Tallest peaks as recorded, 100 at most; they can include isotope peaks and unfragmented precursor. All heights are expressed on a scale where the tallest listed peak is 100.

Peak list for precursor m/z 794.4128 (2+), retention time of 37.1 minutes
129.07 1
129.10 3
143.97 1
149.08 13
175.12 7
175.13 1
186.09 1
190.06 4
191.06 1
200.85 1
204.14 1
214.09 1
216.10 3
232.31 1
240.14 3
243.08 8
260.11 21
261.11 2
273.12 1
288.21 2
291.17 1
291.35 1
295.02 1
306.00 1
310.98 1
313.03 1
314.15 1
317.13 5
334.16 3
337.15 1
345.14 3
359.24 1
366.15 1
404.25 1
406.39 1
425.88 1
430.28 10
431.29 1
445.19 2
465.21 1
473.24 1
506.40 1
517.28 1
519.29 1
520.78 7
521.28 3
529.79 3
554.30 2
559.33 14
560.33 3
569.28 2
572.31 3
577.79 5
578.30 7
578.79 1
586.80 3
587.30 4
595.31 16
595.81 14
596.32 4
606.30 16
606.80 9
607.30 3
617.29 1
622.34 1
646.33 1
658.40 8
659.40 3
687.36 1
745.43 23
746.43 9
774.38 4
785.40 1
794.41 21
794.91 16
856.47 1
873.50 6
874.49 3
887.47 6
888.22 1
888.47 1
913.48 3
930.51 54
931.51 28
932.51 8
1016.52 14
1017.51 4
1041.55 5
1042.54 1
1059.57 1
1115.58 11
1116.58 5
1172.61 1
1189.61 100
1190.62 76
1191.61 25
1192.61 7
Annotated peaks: 175.12: y1+; 288.21: y2+; 359.24: y3+; 430.28: y4+; 559.33: y5+; 658.40: y6+; 745.43: y7+; 930.51: y9+; 529.79: y10++; 1189.61: y11+; 595.31: y11++; 856.47: y8-NH3+; 913.48: y9-NH3+; 1041.55: y10-NH3+; 520.78: y10-H2O++; 586.80: y11-NH3++; 606.30: b11-H2O++; 186.09: internal-QG; 216.10: internal-QS; 260.11: internal-MQ; 273.12: internal-GQS; 314.15: internal-QGQ; 317.13: internal-MQG; 445.19: internal-MQGQ; 261.11: internal-MQ M+1; 431.29: y4+ M+1; 521.28: y10-H2O++ M+1; 560.33: y5+ M+1; 595.81: y11++ M+1; 596.32: y11++ M+2; 606.80: b11-H2O++ M+1; 607.30: b11-H2O++ M+2; 659.40: y6+ M+1; 746.43: y7+ M+1; 931.51: y9+ M+1; 932.51: y9+ M+2; 1190.62: y11+ M+1; 1191.61: y11+ M+2; 1192.61: y11+ M+3
Best hit: Q[+0.9840]LRMQGQSVEAALR (0.55); or QLRMQGQSVEAALR via the M+1 peak (0.25); or QLRMQ[+0.9840]GQSVEAALR (0.05)
Source protein: NF-kappa-B essential modulator (IKBKG, Q9Y6K9) | Protein's organism: Homo sapiens

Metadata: Biological source: Homo sapiens. Note that fragmentation was by HCD.